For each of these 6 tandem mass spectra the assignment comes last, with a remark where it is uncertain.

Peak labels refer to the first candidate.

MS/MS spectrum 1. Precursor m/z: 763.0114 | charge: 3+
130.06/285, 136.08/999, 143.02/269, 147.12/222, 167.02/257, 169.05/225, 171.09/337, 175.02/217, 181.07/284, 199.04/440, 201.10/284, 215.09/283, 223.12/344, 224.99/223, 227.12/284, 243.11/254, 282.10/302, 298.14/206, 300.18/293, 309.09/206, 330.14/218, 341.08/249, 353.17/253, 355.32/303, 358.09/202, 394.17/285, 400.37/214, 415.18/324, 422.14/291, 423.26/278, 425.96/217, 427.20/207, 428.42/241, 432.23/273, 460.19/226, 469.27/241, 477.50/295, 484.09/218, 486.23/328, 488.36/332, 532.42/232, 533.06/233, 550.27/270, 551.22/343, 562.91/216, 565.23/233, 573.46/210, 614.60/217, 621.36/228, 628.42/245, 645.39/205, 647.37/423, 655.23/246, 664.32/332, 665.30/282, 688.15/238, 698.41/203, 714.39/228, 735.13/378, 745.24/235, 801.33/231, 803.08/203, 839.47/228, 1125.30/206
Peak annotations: no assignments
Best match: no confident match

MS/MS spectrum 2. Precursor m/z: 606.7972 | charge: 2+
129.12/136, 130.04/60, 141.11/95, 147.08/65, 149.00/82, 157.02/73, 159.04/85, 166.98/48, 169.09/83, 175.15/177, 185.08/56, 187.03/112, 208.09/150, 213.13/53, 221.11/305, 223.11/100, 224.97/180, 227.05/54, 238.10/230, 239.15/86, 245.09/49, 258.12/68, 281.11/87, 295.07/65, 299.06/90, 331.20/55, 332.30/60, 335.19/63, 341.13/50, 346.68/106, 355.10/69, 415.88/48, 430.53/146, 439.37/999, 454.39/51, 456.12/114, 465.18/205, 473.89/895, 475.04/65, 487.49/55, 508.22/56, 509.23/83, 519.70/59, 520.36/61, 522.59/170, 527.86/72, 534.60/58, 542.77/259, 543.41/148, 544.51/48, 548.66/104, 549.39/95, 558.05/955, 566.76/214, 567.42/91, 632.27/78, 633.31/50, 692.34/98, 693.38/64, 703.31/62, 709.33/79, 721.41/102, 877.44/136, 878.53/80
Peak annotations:
- y1 +R, 175.15
- y4 +PPS, 456.12
- y6 +PR, 709.33
- y8 +PA, 877.44
- y8²⁺, 439.37
- b2 +AP, 169.09
- y1-H2O, 157.02
- y2-NH3, 245.09
- y3-H2O, 341.13
- y6-NH3, 692.34
- y9-H3PO4²⁺, 473.89
- b3-H3PO4, 238.10
- b4-H3PO4, 335.19
- a2, 141.11
- y9²⁺ or y10-H3PO4²⁺, 522.59
- precursor-H3PO4²⁺, 558.05
- y8 isotope, 878.53
Best match: APS(ph)PAPRPPSR
Match confidence: almost certain

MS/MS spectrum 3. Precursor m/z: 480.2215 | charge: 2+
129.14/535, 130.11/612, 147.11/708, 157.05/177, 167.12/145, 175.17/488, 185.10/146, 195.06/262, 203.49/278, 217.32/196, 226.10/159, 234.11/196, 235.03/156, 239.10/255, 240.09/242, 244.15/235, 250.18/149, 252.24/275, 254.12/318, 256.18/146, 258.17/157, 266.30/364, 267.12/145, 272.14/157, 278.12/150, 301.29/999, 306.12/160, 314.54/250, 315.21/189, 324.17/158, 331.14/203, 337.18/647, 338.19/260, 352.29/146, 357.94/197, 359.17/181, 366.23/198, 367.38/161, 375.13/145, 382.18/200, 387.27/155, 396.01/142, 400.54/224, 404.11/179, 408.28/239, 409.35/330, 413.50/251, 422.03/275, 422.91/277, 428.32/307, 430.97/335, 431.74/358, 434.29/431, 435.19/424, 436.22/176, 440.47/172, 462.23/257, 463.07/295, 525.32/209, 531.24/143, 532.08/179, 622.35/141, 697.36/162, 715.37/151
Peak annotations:
- y1 +K, 147.11
- y3 +AL, 331.14
- y4 +M, 462.23
- b2 +RS, 244.15
- b2-H2O, 226.10
- b5-H3PO4²⁺, 266.30
- b7-H3PO4, 715.37
- a1, 129.14
- precursor-H3PO4²⁺, 430.97
Best match: RSS(ph)SMALK
Match confidence: about even
Lower-ranked matches: RS(ph)SSMALK - less likely; RSSS(ph)MALK - less likely
Too few site-determining ions to place the modification firmly.

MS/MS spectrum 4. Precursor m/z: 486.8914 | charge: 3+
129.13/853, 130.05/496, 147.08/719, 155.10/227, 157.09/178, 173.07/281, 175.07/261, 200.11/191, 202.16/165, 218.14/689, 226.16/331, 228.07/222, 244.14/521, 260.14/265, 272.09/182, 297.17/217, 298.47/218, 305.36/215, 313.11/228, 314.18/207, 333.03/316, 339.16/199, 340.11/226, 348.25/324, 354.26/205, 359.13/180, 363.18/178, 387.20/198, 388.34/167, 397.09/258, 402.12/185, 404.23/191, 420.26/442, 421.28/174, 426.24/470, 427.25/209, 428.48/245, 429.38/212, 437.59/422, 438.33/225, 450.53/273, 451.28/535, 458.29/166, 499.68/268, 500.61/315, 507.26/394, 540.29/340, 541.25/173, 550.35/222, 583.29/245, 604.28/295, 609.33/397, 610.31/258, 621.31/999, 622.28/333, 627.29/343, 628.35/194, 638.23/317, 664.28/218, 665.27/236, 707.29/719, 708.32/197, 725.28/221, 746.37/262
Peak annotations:
- y1 +K, 147.08
- y2 +A, 218.14
- y3 +D, 333.03
- y4 +S, 420.26
- y5 +S, 507.26
- b2 +RS, 244.14
- b5 +S(ph)LN, 638.23
- b6 +S, 725.28
- b6²⁺, 363.18
- y2-H2O, 200.11
- y6-NH3, 604.28
- b2-H2O, 226.16
- b3-H3PO4, 313.11
- b3-H3PO4²⁺, 157.09
- b4-H3PO4, 426.24
- b5-H3PO4, 540.29
- b6-H3PO4, 627.29
- b6-H2O²⁺, 354.26
- a1 or y1-H2O, 129.13
- y6 or b11²⁺, 621.31
- y4 isotope, 421.28
Best match: RSS(ph)LNSINSSDAK
Match confidence: highly likely
Lower-ranked matches: RS(ph)SLNSINSSDAK - less likely
Too few site-determining ions to place the modification firmly.

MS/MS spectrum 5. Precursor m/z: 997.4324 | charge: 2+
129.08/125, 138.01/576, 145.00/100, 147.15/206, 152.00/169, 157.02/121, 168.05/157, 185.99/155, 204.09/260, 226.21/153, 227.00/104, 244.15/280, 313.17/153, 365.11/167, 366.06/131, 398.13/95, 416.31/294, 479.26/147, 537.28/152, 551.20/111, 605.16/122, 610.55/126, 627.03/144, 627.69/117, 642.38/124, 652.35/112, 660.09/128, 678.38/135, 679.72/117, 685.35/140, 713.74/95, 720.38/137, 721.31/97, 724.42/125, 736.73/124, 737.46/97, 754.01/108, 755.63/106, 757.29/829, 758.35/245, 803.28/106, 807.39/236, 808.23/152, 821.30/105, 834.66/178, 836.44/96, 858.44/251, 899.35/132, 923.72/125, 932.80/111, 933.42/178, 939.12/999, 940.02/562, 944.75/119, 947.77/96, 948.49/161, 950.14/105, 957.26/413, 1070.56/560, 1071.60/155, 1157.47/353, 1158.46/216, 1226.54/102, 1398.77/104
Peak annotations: no assignments
Best match: unknown

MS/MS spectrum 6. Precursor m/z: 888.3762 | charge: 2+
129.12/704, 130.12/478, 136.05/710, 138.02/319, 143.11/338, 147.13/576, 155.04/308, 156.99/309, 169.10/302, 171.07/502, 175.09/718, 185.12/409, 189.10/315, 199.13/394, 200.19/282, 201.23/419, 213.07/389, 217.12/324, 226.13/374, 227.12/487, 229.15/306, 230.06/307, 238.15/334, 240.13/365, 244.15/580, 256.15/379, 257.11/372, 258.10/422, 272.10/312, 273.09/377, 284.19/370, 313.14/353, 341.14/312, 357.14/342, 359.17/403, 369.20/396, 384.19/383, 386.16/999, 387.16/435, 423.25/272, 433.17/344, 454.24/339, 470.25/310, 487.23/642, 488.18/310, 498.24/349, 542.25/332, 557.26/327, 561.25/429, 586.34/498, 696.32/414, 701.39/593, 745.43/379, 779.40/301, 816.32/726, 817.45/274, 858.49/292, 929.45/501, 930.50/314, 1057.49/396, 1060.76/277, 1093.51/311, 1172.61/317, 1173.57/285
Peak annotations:
- y1 +R, 175.09
- y3 +PN, 386.16
- y4 +T, 487.23
- y5 +V, 586.34
- y6 +D, 701.39
- y7 +D, 816.32
- y8 +L, 929.45
- y9 +Q, 1057.49
- y10 +D, 1172.61
- b2 +TS, 189.10
- b4 +SF, 423.25
- b2-H2O, 171.07
- b3-H2O, 258.10
- y7 isotope, 817.45
- y8 isotope, 930.50
- y10 isotope, 1173.57
Best match: TSSFT(ph)DQLDDVTPNR
Match confidence: about even
Lower-ranked matches: TSS(ph)FTDQLDDVTPNR - about even; TS(ph)SFTDQLDDVTPNR - less likely
Too few site-determining ions to place the modification firmly.

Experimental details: Sample organism: Mus musculus. Spectrometer: Orbitrap Fusion Lumos. Low-resolution MS/MS; allow 0.5 m/z on fragment masses.